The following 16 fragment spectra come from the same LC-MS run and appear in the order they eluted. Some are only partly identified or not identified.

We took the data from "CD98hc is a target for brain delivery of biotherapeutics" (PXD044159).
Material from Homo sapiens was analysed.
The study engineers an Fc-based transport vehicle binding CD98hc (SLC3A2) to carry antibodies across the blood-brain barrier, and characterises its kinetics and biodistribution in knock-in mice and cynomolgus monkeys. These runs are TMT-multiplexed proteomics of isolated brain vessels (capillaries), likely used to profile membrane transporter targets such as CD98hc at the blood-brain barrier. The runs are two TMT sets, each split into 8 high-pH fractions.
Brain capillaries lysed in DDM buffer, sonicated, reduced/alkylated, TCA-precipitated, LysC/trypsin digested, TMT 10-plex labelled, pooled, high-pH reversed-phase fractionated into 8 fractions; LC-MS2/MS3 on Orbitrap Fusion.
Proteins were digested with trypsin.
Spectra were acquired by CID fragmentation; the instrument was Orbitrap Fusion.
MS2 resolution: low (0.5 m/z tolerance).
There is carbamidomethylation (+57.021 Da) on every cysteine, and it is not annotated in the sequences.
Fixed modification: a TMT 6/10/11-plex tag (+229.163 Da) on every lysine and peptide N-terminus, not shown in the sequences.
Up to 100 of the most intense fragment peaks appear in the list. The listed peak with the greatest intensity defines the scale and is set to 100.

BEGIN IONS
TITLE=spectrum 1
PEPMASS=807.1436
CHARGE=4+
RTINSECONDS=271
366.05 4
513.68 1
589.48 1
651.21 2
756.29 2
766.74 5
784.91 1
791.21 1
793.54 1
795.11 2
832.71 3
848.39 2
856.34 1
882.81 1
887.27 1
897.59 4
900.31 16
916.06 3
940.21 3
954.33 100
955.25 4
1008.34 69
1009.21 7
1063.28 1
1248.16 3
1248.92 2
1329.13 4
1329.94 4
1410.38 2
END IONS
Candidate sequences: unknown

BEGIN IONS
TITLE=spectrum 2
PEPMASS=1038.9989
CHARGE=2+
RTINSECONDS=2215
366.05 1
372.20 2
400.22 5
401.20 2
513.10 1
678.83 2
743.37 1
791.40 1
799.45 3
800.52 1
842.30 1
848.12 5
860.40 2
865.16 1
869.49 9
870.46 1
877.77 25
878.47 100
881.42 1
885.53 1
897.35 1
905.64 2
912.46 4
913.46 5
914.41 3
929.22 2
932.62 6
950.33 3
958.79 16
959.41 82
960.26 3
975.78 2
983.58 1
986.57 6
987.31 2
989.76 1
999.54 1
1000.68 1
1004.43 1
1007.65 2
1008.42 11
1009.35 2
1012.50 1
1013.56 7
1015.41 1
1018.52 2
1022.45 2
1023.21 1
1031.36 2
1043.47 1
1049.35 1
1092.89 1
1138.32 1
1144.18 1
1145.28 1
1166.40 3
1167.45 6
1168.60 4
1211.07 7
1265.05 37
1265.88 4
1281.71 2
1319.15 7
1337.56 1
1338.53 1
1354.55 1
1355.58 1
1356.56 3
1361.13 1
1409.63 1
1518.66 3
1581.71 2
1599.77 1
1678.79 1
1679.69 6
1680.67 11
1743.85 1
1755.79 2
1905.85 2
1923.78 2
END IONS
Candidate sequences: not identified

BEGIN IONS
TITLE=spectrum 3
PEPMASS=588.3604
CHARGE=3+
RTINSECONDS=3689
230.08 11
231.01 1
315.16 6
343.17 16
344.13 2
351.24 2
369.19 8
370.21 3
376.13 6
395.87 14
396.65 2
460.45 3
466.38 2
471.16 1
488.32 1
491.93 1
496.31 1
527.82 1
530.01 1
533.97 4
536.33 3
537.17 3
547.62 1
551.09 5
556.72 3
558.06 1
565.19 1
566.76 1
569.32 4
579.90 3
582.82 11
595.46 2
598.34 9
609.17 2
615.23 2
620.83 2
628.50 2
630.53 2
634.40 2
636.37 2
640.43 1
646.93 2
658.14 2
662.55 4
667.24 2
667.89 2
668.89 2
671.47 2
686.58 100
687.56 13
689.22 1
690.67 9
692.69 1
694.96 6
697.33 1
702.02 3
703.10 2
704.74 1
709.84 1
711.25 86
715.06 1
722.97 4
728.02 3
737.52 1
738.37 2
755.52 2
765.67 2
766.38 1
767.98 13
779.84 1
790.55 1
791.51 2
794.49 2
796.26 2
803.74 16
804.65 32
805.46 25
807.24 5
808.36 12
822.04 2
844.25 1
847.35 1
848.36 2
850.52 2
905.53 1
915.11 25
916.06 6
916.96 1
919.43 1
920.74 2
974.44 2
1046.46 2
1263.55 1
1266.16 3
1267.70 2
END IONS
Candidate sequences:
1. LPEQFEGKK (prob. 0.99)
Molecular formula: C73[13C]12H138N15[15N]3O21 | Monoisotopic mass: 1762.0598 Da | Explained intensity: 27% | Bond coverage: 7 of 8 | Protein's organism: Homo sapiens
Peaks accounted for: y(8)^2 (711.25), b(1) (343.17), y(3)^2 (395.87), y(6)^2 (598.34), a(1) (315.16), y(1) (376.13), y(5)^2 (533.97), y(7)^2 (662.55), b(3) (569.32), y(8)-H2O^2 (702.02), y(4)^2 (460.45)

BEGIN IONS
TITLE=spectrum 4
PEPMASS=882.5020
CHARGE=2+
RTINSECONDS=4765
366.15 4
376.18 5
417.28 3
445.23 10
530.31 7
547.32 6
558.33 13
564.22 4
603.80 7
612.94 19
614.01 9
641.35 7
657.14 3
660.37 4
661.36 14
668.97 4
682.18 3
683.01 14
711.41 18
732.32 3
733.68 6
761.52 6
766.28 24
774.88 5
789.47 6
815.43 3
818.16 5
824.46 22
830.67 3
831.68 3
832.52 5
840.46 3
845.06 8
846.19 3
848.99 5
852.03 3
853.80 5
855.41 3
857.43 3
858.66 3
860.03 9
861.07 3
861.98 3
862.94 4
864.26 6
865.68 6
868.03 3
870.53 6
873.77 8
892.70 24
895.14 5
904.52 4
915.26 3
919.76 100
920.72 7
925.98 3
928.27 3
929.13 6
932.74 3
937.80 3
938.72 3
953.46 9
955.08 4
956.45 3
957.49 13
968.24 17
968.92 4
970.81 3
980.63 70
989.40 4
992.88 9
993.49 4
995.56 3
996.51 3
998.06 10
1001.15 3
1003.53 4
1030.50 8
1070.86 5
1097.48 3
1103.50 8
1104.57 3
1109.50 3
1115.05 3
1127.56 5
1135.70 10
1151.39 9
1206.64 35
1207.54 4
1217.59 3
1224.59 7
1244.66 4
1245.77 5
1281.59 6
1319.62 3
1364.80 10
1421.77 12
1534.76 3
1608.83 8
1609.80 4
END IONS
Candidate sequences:
1. AGSLPNYATINGK (prob. 0.90)
Molecular formula: C73[13C]8H132N18[15N]2O23 | Monoisotopic mass: 1762.9983 Da | Explained intensity: 14% | Bond coverage: 9 of 12 | Protein's organism: Homo sapiens
Peaks accounted for: y(9) (1206.64), b(4) (558.33), b(3) (445.23), parent-H2O^2 (873.77), y(3) (547.32), y(5) (761.52), y(6) (832.52), y(1) (376.18), b(8) (1003.53), y(4) (660.37), y(9) M+1 (1207.54), y(7) (995.56), b(10) (1217.59), y(6)-NH3 (815.43), y(10) (1319.62), y(8) (1109.50), a(3) (417.28)

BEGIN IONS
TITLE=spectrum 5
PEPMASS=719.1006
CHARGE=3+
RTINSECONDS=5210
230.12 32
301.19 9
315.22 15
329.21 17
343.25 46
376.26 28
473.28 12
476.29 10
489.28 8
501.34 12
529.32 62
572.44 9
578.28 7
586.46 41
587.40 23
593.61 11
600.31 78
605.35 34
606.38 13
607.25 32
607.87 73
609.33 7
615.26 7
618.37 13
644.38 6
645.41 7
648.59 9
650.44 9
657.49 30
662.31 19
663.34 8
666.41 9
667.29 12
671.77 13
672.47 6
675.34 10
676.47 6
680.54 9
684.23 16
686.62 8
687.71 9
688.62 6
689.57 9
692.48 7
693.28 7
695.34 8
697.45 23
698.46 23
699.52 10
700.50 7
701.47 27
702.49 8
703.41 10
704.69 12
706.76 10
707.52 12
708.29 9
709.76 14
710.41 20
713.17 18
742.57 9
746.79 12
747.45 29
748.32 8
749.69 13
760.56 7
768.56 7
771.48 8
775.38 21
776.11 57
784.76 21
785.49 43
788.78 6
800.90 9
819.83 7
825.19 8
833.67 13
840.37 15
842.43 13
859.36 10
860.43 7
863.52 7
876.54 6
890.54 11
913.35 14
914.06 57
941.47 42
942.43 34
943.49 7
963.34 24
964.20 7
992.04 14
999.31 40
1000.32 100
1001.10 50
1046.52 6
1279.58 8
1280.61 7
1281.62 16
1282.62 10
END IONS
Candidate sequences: no reliable match

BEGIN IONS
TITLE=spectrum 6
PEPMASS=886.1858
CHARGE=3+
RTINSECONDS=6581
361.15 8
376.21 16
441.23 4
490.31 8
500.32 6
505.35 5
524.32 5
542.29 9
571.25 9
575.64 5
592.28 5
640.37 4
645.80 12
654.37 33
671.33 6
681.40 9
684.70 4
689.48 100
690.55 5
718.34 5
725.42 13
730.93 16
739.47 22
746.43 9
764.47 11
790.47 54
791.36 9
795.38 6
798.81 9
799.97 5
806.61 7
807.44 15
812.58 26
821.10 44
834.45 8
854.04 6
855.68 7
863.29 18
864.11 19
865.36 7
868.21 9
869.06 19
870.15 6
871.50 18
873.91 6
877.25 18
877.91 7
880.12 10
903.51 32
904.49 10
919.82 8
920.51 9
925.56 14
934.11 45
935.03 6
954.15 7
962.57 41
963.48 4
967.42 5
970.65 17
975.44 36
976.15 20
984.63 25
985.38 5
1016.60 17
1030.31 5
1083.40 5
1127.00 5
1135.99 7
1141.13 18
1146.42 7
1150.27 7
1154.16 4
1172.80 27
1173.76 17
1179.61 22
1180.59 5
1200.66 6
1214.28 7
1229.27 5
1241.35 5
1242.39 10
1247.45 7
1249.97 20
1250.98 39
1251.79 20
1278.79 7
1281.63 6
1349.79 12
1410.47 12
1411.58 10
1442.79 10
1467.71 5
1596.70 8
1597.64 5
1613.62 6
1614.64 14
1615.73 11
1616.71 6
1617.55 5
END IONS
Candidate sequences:
1. RREPLPSLEAVYLITPSEK (prob. 0.99)
Molecular formula: C115[13C]8H204N28[15N]2O34 | Monoisotopic mass: 2655.5365 Da | Explained intensity: 38% | Bond coverage: 12 of 18 | Protein's organism: Homo sapiens
Peaks accounted for: y(4) (689.48), y(5) (790.47), b(14)^2 (934.11), b(12)^2 (821.10), b(9)^2 (654.37), y(6) (903.51), b(15)^2 or y(16)-H2O^2 (984.63), y(8) (1179.61), b(11)^2 (739.47), b(18)^2 (1141.13), y(7) (1016.60), y(1) (376.21), y(10) (1349.79), y(6) M+1 (904.49), b(2) (542.29), y(5) M+1 (791.36), y(9) (1278.79), y(2) (505.35), y(8) M+1 (1180.59), y(3) (592.28), y(4) M+1 (690.55), b(2)-H2O (524.32), b(5)^2 (441.23)

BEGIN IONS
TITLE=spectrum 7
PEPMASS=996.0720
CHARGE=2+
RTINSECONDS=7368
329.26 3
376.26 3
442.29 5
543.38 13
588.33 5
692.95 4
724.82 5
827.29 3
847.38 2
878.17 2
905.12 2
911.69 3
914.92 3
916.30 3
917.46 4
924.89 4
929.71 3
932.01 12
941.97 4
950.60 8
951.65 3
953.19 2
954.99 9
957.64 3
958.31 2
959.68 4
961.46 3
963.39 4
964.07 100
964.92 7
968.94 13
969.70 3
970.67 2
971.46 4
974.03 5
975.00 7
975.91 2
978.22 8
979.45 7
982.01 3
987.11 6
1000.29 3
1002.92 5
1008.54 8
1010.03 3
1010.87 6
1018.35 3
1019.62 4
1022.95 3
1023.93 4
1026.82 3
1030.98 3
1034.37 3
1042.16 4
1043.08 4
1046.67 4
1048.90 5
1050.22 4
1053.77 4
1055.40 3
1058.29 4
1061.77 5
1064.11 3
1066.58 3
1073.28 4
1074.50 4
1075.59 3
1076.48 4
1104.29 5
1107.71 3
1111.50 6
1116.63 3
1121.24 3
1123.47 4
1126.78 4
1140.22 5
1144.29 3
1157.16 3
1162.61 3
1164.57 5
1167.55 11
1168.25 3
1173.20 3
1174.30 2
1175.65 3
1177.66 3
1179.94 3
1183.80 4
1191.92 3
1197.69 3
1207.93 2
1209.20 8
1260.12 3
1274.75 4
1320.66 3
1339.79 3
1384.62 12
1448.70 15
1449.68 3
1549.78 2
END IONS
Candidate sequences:
1. VLTPPM[+15.9949]GTVM[+15.9949]DVLK (prob. 0.90)
Molecular formula: C83[13C]8H157N17[15N]2O25S2 | Monoisotopic mass: 1990.1249 Da | Explained intensity: 10% | Bond coverage: 6 of 13 | Protein's organism: Homo sapiens
Peaks accounted for: y(11) (1448.70), b(3) (543.38), y(3) (588.33), b(2) (442.29), b(1) (329.26), y(1) (376.26), y(8) (1107.71), y(11) M+1 (1449.68), y(12) (1549.78)

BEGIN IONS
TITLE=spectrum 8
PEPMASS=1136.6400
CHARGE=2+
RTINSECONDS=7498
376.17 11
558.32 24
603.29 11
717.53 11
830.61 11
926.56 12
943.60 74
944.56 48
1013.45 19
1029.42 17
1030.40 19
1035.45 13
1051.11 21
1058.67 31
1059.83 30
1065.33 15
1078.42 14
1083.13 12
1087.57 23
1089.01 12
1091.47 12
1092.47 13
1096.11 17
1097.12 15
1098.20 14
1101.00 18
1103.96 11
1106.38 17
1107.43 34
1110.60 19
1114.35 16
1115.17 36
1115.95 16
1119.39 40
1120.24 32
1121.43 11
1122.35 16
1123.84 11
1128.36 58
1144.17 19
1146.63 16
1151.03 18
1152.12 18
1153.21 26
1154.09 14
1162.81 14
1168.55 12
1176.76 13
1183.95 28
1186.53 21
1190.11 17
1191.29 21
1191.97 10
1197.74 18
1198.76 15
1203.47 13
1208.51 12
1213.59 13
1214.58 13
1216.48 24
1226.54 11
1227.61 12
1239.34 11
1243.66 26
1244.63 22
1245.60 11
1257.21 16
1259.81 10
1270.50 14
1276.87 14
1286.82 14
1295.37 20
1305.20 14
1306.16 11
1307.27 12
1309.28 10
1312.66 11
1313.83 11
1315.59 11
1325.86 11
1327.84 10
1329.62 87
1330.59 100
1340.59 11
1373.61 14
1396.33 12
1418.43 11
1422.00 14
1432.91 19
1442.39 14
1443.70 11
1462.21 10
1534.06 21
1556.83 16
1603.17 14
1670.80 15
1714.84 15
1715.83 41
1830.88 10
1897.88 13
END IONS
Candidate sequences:
1. GRDTLQEANDILNNLK (prob. 0.99)
Molecular formula: C91[13C]8H168N26[15N]2O32 | Monoisotopic mass: 2271.2589 Da | Explained intensity: 23% | Bond coverage: 8 of 15 | Protein's organism: Homo sapiens
Peaks accounted for: b(10) (1329.62), y(6) (943.60), y(6) M+1 (944.56), y(7) (1058.67), y(9) (1243.66), b(3) (558.32), y(9) M+1 (1244.63), b(7) (1029.42), y(13) (1714.84), b(9) (1214.58), y(6)-NH3 (926.56), y(5) (830.61), y(4) (717.53), b(10)-NH3 M+1 (1313.83), y(1) (376.17), y(3) (603.29), b(10)-NH3 (1312.66)

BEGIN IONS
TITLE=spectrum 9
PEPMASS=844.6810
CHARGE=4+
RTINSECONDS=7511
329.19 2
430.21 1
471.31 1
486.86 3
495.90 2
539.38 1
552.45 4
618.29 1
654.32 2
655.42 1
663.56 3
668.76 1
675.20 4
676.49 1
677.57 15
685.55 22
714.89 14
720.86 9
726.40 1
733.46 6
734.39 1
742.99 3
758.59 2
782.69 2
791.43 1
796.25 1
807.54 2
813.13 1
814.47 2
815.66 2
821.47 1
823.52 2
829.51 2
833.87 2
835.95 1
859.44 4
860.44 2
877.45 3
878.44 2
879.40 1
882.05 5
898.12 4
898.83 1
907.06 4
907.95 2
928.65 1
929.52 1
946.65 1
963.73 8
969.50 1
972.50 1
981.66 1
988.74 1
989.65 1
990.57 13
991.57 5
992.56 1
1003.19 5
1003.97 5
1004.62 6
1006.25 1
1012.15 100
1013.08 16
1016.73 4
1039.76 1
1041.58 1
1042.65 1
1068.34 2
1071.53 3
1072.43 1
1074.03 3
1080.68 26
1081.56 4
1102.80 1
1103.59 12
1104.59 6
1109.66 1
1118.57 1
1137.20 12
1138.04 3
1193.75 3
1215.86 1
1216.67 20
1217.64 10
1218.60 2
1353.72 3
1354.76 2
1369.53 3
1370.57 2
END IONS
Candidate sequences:
1. LQFDGSLIIHPLQAEDAGTYSCGSTRPGR (prob. 0.99)
Molecular formula: C143[13C]4H232N41[15N]O47S | Monoisotopic mass: 3374.6880 Da | Explained intensity: 71% | Bond coverage: 11 of 28 | Protein's organism: Homo sapiens
Peaks accounted for: y(19)^2 (1012.15), y(20)^2 (1080.68), y(13)^2 (685.55), b(9) (1216.67), b(10)^2 (677.57), y(20)-H2O^3 (714.89), b(7) (990.57), y(21)^2 (1137.20), b(8) (1103.59), b(9) M+1 (1217.64), y(20)^3 (720.86), y(18)^2 (963.73), b(8) M+1 (1104.59), b(4) (733.46), b(7) M+1 (991.57), y(17)^2 (907.06), b(6)-H2O (859.44), y(19)^3 (675.20), y(22)^2 (1193.75), b(6) (877.45), y(13) (1369.53), y(14)^2 (742.99), b(10) (1353.72), y(20)-H2O^2 (1071.53), b(12)^2 (782.69), y(3) (329.19), b(10) M+1 (1354.76), b(6) M+1 (878.44), y(13) M+1 (1370.57), b(4) M+1 (734.39)

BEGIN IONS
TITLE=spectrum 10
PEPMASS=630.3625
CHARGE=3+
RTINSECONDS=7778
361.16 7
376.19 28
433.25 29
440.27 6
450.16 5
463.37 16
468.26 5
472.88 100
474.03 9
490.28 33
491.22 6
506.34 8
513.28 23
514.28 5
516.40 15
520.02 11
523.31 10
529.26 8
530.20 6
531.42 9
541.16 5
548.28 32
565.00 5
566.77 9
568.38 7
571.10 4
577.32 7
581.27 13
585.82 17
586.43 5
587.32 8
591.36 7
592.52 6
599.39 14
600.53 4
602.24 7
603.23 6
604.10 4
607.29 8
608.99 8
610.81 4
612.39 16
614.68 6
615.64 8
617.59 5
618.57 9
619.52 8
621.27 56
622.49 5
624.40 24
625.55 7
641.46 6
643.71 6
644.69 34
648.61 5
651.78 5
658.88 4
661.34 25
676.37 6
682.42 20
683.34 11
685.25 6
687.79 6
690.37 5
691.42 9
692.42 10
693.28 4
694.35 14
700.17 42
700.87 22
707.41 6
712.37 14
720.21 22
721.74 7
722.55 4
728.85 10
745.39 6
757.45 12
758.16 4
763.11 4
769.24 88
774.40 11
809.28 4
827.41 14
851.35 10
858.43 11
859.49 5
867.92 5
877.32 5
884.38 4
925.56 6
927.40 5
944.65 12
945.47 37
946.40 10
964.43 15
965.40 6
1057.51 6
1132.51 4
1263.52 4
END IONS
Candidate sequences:
1. YTLDELPAMLHK (prob. 0.50)
Peaks accounted for: y(1) (376.19), parent-H2O^3 (624.40), y(2) (513.28), y(6)^2 (463.37), b(6) (964.43), a(4) (694.35), y(4) or b(11)^2 (757.45), y(7)^2 (520.02), b(5) (851.35), b(8)^2 (566.77), b(7)^2 (531.42), b(3) (607.29), b(6) M+1 (965.40), y(6) (925.56), y(2) M+1 (514.28), b(9) (1263.52), b(8) (1132.51)

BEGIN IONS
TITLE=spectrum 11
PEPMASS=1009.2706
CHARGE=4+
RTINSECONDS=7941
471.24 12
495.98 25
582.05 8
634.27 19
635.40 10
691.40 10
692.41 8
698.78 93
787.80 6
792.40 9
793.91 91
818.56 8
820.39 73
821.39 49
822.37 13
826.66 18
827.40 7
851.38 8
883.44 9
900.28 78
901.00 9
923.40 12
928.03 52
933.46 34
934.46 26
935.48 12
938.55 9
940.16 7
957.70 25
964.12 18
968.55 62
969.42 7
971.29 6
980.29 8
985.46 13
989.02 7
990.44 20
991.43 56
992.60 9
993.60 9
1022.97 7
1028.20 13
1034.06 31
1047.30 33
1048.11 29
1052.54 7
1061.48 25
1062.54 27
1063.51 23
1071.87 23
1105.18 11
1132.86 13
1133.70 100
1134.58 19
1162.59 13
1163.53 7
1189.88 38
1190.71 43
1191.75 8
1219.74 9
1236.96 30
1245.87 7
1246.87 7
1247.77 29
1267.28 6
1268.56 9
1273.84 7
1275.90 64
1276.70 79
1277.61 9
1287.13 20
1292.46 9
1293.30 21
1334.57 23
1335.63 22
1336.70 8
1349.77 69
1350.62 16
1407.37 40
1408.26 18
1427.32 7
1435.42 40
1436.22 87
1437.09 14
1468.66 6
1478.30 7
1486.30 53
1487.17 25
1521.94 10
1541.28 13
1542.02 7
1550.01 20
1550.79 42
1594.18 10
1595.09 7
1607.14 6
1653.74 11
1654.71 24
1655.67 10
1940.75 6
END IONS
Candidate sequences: no peptide assigned

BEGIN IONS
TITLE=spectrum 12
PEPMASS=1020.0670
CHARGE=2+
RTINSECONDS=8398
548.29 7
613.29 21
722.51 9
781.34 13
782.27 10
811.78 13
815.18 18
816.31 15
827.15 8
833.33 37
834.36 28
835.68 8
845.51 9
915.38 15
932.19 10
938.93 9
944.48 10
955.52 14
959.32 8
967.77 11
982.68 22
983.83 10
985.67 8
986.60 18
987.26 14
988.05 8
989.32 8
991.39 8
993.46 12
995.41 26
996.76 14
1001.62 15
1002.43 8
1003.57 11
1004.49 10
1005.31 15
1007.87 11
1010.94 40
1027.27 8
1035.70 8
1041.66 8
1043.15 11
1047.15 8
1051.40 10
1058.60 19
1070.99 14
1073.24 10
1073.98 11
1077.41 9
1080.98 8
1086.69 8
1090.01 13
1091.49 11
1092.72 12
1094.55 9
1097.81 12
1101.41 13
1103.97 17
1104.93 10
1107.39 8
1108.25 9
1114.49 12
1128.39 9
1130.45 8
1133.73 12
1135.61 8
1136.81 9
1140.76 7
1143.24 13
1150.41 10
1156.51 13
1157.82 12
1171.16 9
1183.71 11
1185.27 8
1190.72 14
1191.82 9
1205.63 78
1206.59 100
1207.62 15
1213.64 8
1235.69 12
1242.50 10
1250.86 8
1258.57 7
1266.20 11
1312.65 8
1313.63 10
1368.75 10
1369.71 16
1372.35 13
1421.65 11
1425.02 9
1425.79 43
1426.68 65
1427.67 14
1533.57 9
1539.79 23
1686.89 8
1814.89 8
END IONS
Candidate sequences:
1. HRSVFHIEWSSIRR (prob. 0.30)
2. LQFPQSQAEYIEK (prob. 0.10)
Different peptides fit this precursor.
Peaks accounted for, taking the likeliest candidate: parent-H2O^2 (1010.94), b(6) (993.46), b(8) (1235.69), b(9) (1421.65), y(9) (1183.71), y(10)-NH3 (1313.63), y(10)-H2O (1312.65)

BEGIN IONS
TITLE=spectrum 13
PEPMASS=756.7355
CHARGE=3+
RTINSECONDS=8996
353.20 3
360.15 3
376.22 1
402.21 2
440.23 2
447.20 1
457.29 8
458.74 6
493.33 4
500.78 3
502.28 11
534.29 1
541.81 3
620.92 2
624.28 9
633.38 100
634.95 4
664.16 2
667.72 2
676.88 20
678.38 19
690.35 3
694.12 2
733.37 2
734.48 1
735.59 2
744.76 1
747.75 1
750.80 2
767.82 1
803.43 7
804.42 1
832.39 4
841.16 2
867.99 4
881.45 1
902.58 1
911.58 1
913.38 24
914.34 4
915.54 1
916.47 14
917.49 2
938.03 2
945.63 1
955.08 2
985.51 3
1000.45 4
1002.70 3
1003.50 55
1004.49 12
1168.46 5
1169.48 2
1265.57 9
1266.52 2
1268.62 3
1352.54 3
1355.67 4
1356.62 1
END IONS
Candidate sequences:
1. SPFEIISPPASPPEMVGQR (prob. 0.90)
Molecular formula: C99[13C]4H163N24[15N]O30S | Monoisotopic mass: 2267.1823 Da | Explained intensity: 86% | Bond coverage: 8 of 18 | Protein's organism: Homo sapiens
Peaks accounted for: y(12)^2 (633.38), b(7) (1003.50), y(8) (913.38), y(13)^2 (676.88), b(11)^2 (678.38), b(6) (916.47), b(7) M+1 (1004.49), b(7)^2 (502.28), y(12) (1265.57), y(12)-H2O^2 (624.28), y(8)^2 (457.29), b(5) (803.43), b(6)^2 (458.74), y(11) (1168.46), y(8) M+1 (914.34), y(9) (1000.45), b(10)^2 (634.95), b(11) (1355.67), b(4) (690.35), y(3) (360.15), b(7)-H2O (985.51), y(13) (1352.54), y(9)^2 (500.78), b(10) (1268.62), y(12) M+1 (1266.52), b(5)^2 (402.21), y(11) M+1 (1169.48), b(6) M+1 (917.49), b(5) M+1 (804.42), b(11) M+1 (1356.62)

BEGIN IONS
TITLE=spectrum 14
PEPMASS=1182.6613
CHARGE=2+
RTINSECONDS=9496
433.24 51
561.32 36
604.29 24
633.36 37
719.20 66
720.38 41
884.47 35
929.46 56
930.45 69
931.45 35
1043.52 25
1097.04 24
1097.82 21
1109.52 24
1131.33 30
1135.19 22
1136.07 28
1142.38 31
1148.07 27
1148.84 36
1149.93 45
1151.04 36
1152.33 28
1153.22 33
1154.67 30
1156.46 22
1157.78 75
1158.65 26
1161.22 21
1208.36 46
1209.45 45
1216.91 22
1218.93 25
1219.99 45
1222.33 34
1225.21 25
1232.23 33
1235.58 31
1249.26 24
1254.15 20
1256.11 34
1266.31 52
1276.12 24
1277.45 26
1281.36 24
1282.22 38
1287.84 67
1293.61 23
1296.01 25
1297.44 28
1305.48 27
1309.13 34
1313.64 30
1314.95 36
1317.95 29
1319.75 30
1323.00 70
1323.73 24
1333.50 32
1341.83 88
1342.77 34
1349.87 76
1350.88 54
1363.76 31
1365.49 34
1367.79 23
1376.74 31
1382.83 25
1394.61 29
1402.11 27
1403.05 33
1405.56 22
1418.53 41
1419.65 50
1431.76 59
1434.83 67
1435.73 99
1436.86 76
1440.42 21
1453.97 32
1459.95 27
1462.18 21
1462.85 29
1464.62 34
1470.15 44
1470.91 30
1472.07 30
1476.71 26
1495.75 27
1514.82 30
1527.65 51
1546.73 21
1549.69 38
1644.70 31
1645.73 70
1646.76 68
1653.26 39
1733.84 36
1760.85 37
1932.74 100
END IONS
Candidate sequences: no reliable match

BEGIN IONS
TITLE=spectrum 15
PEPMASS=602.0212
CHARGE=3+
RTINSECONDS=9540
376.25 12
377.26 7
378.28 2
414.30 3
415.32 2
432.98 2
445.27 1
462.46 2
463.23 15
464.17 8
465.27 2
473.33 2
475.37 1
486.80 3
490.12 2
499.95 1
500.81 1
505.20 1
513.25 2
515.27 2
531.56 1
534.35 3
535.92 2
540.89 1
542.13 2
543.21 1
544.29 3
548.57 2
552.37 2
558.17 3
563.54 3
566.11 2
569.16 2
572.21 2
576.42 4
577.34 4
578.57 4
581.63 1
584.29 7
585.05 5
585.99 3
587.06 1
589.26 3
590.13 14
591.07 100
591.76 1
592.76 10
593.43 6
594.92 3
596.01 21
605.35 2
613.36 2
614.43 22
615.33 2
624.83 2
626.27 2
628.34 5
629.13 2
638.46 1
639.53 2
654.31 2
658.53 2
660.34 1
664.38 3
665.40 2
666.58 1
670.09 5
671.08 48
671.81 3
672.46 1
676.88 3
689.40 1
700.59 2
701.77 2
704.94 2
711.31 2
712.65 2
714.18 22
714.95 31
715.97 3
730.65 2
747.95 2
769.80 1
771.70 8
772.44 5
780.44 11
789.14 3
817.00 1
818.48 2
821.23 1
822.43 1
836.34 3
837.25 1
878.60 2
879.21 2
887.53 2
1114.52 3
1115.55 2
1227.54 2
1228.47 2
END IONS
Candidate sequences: unassigned

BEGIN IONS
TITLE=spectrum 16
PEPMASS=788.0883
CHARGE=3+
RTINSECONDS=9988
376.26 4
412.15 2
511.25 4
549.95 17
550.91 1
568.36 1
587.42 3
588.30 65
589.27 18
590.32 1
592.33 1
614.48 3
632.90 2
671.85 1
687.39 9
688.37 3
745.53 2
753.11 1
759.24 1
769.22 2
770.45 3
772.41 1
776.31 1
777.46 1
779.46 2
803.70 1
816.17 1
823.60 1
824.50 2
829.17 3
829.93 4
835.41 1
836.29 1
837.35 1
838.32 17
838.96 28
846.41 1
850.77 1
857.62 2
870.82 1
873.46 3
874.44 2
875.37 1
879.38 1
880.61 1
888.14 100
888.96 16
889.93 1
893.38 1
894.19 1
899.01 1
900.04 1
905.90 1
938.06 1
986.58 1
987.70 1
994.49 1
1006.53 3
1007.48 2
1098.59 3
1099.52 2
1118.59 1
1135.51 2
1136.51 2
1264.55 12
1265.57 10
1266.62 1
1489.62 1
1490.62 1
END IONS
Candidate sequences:
1. AFGSPFGLEEPQWVPDK (prob. 0.99)
Molecular formula: C106[13C]8H166N22[15N]2O30 | Monoisotopic mass: 2361.2411 Da | Explained intensity: 70% | Bond coverage: 7 of 16 | Protein's organism: Homo sapiens
Peaks accounted for: b(14)^2 (888.14), y(3) (588.30), y(3) M+1 (589.27), b(13)^2 (838.32), y(7)^2 (549.95), b(10) (1264.55), b(10) M+1 (1265.57), y(4) (687.39), y(1) (376.26), y(5) (873.46), b(8) (1006.53), y(8)^2 (614.48), y(4) M+1 (688.37), y(7) (1098.59), y(5) M+1 (874.44), b(10)^2 (632.90), b(12)^2 (745.53), y(7) M+1 (1099.52), b(8) M+1 (1007.48)